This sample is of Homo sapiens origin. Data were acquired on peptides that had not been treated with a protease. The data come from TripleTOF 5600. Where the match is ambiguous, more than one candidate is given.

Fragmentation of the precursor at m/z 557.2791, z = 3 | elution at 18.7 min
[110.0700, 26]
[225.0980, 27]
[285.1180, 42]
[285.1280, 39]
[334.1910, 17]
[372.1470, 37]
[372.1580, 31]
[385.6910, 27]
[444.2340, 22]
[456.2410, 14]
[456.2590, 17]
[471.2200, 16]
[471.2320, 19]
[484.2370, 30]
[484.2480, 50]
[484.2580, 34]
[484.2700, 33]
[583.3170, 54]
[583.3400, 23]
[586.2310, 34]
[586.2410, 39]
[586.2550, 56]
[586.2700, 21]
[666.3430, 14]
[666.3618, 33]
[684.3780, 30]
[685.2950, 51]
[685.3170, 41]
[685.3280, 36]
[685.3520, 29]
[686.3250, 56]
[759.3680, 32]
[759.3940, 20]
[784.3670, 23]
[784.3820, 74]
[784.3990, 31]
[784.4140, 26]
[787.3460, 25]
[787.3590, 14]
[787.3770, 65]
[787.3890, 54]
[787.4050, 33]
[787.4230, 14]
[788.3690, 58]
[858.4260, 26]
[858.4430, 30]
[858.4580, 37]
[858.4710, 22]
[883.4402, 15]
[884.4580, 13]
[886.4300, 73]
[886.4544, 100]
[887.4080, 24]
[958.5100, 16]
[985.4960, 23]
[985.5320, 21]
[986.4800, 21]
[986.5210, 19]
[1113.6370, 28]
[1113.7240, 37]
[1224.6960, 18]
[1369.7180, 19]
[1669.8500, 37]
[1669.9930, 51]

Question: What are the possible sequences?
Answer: RTPEVTCVVVDVSHE
Assignment confidence: 0.99

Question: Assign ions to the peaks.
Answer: 285.12 (y2 +HE), 372.15 (y3 +S), 471.22 (y4 +V), 586.24 (y5 +D), 685.32 (y6 +V), 784.38 (y7 +V), 883.44 (y8 +V), 986.48 (y9 +C), 484.25 (b4), 583.32 (b5 +V), 684.38 (b6 +T), 787.38 (b7 +C), 886.45 (b8 +V), 985.50 (b9 +V), 666.36 (b6-18), 484.26 (b9-18^2), 858.44 (a8), 110.07 (imm(H))

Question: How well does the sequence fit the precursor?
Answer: The calculated m/z equals 557.2786; accordingly, the error equals +0.8 ppm.

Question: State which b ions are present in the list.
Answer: b4, b5, b6, b7, b8 and b9.

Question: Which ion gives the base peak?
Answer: That peak, m/z 886.4544, is b8: the first 8 residues (RTPEVTCV), charge 1+.